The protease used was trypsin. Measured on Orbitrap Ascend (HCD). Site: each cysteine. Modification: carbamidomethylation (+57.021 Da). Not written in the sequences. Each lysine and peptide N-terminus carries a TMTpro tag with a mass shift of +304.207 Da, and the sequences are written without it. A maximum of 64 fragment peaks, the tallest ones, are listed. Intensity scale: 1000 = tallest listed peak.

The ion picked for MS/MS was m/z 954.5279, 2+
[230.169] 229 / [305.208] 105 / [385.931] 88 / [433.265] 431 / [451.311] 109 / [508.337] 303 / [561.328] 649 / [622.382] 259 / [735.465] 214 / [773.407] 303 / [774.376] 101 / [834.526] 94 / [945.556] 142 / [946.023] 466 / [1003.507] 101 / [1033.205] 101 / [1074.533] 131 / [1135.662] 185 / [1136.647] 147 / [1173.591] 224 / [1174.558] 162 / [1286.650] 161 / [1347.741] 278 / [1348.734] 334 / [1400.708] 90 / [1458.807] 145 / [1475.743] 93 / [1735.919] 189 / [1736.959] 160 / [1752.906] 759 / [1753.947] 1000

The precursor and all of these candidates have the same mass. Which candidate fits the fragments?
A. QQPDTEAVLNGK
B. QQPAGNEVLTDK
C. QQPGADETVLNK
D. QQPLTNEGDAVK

Choice A (QQPDTEAVLNGK). Counting the matched b and y ions gives 14 for A, 4 for B, 4 for C and 4 for D.

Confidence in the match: 0.99
Ions assigned: y(1) = 451.311; y(2) = 508.337; y(3) = 622.382; y(4) = 735.465; y(5) = 834.526; y(8) = 1135.662; y(10) = 1347.741; b(1) = 433.265; b(2) = 561.328; b(4) = 773.407; b(6) = 1003.507; b(7) = 1074.533; b(8) = 1173.591; b(10) = 1400.708; precursor-NH3++ = 946.023; y(10) iso1 = 1348.734